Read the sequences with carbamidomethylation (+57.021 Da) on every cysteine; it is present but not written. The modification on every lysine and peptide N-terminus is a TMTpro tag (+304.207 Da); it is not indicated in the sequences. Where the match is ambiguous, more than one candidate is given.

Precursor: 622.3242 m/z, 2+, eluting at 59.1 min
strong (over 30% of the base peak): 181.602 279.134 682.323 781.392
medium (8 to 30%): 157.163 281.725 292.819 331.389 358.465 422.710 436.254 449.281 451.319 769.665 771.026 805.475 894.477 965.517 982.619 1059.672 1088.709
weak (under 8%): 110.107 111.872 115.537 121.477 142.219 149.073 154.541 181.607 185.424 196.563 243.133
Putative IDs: {"MMDVLAPY": "98%"}
Cleavages seen: 5 of 7; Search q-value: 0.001; Organism: Mus musculus; Peptide ends: one end was not made by the enzyme
Fragment matches:
279.134	y2
436.254	b1
682.323	b3
781.392	b4
894.477	b5
965.517	b6

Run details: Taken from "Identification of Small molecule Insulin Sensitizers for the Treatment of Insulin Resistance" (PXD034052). The origin of the sample is Mus musculus. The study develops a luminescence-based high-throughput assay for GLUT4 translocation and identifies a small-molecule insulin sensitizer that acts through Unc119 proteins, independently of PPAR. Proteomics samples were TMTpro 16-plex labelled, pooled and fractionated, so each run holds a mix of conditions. The sample: multiplex: pooled TMTpro-16plex channels of mixed experimental conditions. Enzymatic digestion was performed using trypsin. Mass spectrometer Orbitrap Eclipse, fragmentation HCD.